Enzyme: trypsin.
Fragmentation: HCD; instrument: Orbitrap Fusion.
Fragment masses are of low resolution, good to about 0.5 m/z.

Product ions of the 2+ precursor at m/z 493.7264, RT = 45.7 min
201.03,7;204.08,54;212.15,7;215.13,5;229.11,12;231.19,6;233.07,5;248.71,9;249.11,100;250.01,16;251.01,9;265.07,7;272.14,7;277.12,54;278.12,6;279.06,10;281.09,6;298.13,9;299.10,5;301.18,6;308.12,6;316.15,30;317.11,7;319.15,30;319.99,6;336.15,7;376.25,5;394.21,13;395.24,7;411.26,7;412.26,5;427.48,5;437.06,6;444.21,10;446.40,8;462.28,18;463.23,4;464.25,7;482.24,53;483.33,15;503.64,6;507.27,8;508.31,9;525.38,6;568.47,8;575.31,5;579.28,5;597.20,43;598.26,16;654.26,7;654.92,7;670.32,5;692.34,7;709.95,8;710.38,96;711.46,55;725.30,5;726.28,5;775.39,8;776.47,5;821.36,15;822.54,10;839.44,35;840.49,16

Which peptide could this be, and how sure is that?
  FELDYDGK (prob. 99%)

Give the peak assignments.
204.08 [y2]; 319.15 [y3]; 482.24 [y4]; 597.20 [y5]; 710.38 [y6]; 839.44 [y7]; 277.12 [b2]; 301.18 [y3-H2O]; 464.25 [y4-H2O]; 579.28 [y5-H2O]; 692.34 [y6-H2O]; 821.36 [y7-H2O]; 249.11 [a2]; 483.33 [y4 isotope]; 598.26 [y5 isotope]; 711.46 [y6 isotope]; 822.54 [y7-H2O isotope]; 840.49 [y7 isotope]